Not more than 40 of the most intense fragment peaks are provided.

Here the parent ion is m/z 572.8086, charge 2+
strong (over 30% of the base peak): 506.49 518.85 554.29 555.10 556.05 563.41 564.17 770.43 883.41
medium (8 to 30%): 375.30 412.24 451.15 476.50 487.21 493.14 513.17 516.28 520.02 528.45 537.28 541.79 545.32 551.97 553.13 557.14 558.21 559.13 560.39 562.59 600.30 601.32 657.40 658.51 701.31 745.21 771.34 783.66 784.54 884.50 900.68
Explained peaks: y(3) 375.30, b(4) 487.21, b(9)²⁺ or y(9)-H2O²⁺ 506.49, y(5) 545.32, b(5) 600.30, b(6) 657.40, y(6) 658.51, b(7) 770.43, b(7) isotope 771.34, b(8) 883.41, b(8) isotope 884.50, y(8) 900.68
Possible peptides:
#1 DEEILGILKD	0.99
Modified residues: none | Chemical formula: C50H85N11O19 | Precursor mass error: +0.3 ppm | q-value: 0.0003 | Taxon: Ceratopteris richardii | Neutral mass: 1143.603 Da

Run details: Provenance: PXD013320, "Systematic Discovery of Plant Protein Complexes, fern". The specimen is from Ceratopteris richardii. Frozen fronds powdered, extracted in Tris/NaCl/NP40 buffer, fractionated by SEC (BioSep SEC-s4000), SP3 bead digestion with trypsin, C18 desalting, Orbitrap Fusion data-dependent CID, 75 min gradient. Conditions of this sample: run type: fraction series; material: frond extract; extract: native extract, size exclusion chromatography. Enzyme: trypsin. The measurements were made on Orbitrap Fusion. Fragment tolerance: 0.5 m/z.